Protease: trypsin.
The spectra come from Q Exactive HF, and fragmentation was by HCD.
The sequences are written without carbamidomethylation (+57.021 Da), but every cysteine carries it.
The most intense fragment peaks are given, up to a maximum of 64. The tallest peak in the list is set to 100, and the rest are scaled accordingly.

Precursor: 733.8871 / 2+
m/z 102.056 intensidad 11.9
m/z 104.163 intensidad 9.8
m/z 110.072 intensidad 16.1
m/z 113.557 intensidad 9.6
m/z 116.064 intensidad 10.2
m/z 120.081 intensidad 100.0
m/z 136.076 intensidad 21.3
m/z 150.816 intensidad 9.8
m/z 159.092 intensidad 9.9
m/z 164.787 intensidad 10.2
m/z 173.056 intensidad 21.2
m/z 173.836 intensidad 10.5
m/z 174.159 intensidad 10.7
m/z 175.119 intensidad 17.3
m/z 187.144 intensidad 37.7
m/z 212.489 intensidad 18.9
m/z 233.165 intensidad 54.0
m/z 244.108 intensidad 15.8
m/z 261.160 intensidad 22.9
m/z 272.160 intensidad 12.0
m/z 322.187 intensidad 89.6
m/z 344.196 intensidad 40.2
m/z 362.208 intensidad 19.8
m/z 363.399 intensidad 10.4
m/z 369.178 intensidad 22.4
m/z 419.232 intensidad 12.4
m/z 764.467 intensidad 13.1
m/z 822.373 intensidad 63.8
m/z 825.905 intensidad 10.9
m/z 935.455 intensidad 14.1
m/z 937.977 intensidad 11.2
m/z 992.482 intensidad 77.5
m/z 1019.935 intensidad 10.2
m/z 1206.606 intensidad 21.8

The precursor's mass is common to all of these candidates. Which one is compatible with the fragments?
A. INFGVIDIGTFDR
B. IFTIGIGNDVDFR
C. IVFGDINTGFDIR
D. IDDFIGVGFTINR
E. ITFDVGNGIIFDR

IFTIGIGNDVDFR, candidate B.

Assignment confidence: 0.99
Matched peaks:
* 175.119 = y1
* 322.187 = y2
* 822.373 = y7
* 935.455 = y8
* 992.482 = y9
* 1206.606 = y11
* 261.160 = b2
* 362.208 = b3
* 344.196 = b3-H2O
* 233.165 = a2
* 272.160 = internal TIG
* 419.232 = internal FTIG
* 120.081 = F immonium